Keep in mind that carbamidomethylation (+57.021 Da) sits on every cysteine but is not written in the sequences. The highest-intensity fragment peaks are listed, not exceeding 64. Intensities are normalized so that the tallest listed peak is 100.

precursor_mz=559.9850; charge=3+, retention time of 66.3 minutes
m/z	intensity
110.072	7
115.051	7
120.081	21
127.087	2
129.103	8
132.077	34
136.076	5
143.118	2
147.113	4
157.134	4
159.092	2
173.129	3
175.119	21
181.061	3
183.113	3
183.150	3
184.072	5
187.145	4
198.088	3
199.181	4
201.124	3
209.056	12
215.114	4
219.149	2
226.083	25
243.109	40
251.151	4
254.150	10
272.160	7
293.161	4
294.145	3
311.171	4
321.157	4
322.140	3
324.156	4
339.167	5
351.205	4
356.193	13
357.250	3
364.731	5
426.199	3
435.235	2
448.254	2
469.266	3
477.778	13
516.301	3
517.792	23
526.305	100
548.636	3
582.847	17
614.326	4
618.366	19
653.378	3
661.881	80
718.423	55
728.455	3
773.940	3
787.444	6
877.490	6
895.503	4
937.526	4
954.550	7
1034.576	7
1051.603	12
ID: NQLSALPPELGNLRR - confident
Mods: none | Formula: C72H124N24O22 | Cleavages seen: 8 of 14 | Source protein: Protein scribble homolog (SCRIB, Q14160) | Order taken from the database: N1-Q2, P8-E9, L10-R14
Fragment annotation: y1 175.119, y6 728.455, y6^2 364.731, y8 954.550, y8^2 477.778, y9 1051.603, y9^2 526.305, y10^2 582.847, y11^2 618.366, y12^2 661.881, y13^2 718.423, b2 243.109, b3 356.193, y8-17 937.526, y8-17^2 469.266, y9-17 1034.576, y9-17^2 517.792, y14-17^2 773.940, b2-17 226.083, b3-17 339.167, b4-17 426.199, a2 215.114, LS-28 internal 173.129, LS-18 internal 183.113, LS internal 201.124, LSA-18 internal 254.150, LSA internal 272.160, PPE internal 324.156

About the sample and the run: Organism: Homo sapiens. Sample conditions: material: bladder tissue; method: LC-MS/MS, Q Exactive HF. Digestion was done with trypsin. Ion dissociation was performed by HCD.